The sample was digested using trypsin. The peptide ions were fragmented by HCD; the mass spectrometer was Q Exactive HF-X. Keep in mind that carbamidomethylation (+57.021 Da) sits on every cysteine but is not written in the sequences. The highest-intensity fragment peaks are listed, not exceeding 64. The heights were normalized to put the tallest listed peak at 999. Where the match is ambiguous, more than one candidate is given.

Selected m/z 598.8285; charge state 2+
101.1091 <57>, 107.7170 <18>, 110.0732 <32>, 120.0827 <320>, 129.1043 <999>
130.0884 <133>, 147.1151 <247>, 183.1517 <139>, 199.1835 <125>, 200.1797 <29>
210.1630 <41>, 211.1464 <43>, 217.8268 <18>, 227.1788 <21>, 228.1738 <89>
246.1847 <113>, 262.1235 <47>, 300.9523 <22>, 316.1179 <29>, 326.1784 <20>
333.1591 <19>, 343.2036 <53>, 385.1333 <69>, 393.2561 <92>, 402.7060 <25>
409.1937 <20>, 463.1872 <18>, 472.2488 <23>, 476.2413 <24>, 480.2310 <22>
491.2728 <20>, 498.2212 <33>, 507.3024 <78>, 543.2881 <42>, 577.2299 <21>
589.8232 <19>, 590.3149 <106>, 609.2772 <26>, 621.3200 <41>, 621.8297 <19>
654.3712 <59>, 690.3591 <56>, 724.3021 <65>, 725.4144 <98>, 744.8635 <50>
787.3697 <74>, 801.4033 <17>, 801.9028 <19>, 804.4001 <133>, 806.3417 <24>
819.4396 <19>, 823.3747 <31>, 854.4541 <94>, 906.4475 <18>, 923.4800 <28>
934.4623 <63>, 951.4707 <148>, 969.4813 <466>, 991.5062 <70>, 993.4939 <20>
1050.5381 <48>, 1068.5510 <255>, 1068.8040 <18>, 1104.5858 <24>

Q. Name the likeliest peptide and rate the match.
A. KVDEAFNFVK
Confidence in the match: 0.99

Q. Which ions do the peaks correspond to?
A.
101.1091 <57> a1, 107.7170 <18> n/a, 110.0732 <32> n/a, 120.0827 <320> imm. F, 129.1043 <999> y1-H2O
130.0884 <133> y1-NH3, 147.1151 <247> y1, 183.1517 <139> n/a, 199.1835 <125> n/a, 200.1797 <29> a2
210.1630 <41> b2-H2O, 211.1464 <43> b2-NH3, 217.8268 <18> n/a, 227.1788 <21> n/a, 228.1738 <89> b2
246.1847 <113> y2, 262.1235 <47> int. FN, 300.9523 <22> n/a, 316.1179 <29> int. DEA, 326.1784 <20> b3-NH3
333.1591 <19> int. AFN, 343.2036 <53> b3, 385.1333 <69> n/a, 393.2561 <92> y3, 402.7060 <25> b7^2
409.1937 <20> int. FNF, 463.1872 <18> int. DEAF, 472.2488 <23> b4, 476.2413 <24> b8^2, 480.2310 <22> int. AFNF
491.2728 <20> n/a, 498.2212 <33> n/a, 507.3024 <78> y4, 543.2881 <42> b5, 577.2299 <21> n/a
589.8232 <19> p-H2O^2, 590.3149 <106> p-NH3^2, 609.2772 <26> n/a, 621.3200 <41> n/a, 621.8297 <19> n/a
654.3712 <59> y5, 690.3591 <56> b6, 724.3021 <65> n/a, 725.4144 <98> y6, 744.8635 <50> n/a
787.3697 <74> b7-NH3, 801.4033 <17> n/a, 801.9028 <19> n/a, 804.4001 <133> b7, 806.3417 <24> n/a
819.4396 <19> n/a, 823.3747 <31> n/a, 854.4541 <94> y7, 906.4475 <18> n/a, 923.4800 <28> a8
934.4623 <63> n/a, 951.4707 <148> b8, 969.4813 <466> y8, 991.5062 <70> n/a, 993.4939 <20> n/a
1050.5381 <48> b9, 1068.5510 <255> y9, 1068.8040 <18> n/a, 1104.5858 <24> n/a

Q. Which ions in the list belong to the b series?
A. b2, b3, b4, b5, b6, b7, b8 and b9.

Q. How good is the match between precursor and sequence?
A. By calculation the m/z is 598.8191, which means an error of +15.6 ppm.

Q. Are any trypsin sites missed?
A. 1: after K1.

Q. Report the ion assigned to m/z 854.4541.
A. m/z 854.4541 is assigned as y7, that is, the last 7 residues (EAFNFVK), charge 1+.